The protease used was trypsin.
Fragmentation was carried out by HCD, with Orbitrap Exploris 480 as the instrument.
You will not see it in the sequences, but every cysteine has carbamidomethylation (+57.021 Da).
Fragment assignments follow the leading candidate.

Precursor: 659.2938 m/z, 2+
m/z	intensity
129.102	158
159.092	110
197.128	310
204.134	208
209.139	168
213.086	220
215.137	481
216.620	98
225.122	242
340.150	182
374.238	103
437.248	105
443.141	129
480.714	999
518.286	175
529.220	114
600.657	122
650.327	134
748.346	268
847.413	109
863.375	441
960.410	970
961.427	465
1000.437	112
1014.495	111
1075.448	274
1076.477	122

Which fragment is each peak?
y4 (518.29), y6 (748.35), y7 (863.38), y8 (960.41), y8^2 (480.71), y9 (1075.45), y9-H2O^2 (529.22), b2-H2O (225.12), b3-H2O (340.15), a2 (215.14), int. DP (213.09), int. DPDD (443.14)

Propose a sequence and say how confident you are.
ELDPDDDELTR (very high, 99%)

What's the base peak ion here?
Peak m/z 480.714 -> y8^2: the last 8 residues (PDDDELTR), charge 2+.

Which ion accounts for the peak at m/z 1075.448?
The ion observed at m/z 1075.448 is y9. It represents the last 9 residues (DPDDDELTR), charge 1+.

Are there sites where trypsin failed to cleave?
No missed sites.

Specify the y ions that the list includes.
y4, y6, y7, y8 and y9.